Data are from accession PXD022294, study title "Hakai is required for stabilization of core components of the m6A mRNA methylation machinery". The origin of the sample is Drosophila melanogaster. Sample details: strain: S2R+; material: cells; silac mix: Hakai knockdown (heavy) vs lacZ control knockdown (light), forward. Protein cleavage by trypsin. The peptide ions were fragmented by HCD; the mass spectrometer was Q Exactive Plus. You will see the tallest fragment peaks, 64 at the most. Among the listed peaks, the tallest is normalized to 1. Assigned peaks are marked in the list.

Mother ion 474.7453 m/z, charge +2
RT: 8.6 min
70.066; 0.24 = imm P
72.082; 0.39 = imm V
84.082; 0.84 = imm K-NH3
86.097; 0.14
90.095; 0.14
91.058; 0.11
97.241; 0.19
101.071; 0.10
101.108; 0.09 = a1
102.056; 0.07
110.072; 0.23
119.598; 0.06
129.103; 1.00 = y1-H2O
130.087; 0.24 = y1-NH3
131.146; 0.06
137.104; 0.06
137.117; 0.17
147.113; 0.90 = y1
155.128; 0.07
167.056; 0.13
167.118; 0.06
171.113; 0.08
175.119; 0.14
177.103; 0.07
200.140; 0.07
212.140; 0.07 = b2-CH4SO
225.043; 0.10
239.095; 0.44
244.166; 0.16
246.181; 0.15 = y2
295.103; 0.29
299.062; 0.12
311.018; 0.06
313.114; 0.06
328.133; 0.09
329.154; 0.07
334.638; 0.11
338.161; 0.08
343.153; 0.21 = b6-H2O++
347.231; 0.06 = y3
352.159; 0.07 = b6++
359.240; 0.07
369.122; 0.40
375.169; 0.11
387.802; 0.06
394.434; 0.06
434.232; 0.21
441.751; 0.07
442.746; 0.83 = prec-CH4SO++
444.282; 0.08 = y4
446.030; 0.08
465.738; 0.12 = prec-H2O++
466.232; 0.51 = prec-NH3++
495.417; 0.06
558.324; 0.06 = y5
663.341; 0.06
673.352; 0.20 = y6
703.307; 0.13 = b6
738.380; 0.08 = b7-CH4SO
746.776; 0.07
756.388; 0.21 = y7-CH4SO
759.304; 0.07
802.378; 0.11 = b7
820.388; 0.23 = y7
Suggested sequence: KM(+15.99)DNPTVK, confident, 99%
Modified residues: oxidation on M2; Calculated mass: 947.4746 Da; Error: +1.5 ppm; Matched intensity: 58%; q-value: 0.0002; Protein match: Glycerol-3-phosphate dehydrogenase (Gpo1, Q7K569); Residues: 292-299; Organism: Drosophila melanogaster; Precursor neutral mass: 947.476 Da